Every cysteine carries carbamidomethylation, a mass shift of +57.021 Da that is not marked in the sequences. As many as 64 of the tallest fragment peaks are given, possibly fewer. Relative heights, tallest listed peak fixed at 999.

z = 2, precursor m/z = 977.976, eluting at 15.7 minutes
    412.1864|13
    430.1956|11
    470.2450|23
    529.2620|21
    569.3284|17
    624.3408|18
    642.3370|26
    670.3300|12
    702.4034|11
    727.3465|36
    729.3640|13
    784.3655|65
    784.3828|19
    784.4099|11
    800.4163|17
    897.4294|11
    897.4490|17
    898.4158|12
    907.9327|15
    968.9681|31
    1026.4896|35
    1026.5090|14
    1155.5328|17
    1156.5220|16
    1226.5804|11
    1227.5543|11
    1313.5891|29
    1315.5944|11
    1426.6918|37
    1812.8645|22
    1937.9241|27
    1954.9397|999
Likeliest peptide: AATGEVISAEELGGAETHGR
Chance of being right: 99%
Mods: none; Molecular formula: C80H131N25O32; Intensity explained: 90%; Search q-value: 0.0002; Protein: Propionyl-CoA carboxylase, beta subunit, putative (CC_2170, Q9A6C4); Location: 221-240; Species: Caulobacter vibrioides; Measured neutral mass: 1953.937 Da; Order not shown by the fragments: T3-E5, A15-E16, T17-R20
Fragment assignments:
470.2450,y4
670.3300,y6
727.3465,y7
784.3655,y8
897.4490,y9
1026.4896,y10
1155.5328,y11
1226.5804,y12
1313.5891,y13
1426.6918,y14
1812.8645,y18
430.1956,b5
529.2620,b6
642.3370,b7
729.3640,b8
800.4163,b9
898.4158,y18-NH3^2
412.1864,b5-H2O
624.3408,b7-H2O
968.9681,prec-H2O^2
1954.9397,prec

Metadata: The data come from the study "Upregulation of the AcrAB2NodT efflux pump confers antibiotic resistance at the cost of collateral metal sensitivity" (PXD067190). Sample: Caulobacter vibrioides. Exponential cultures treated 1 h with 190 µM CuSO4, fixed in paraformaldehyde, lysed by cell disruption with SDS; FASP digestion; nanoElute C18 nano-LC on timsTOF Pro with PASEF acquisition. Conditions of this sample: material: whole cells (total protein fraction). The digestion used trypsin. Instrument: timsTOF Pro.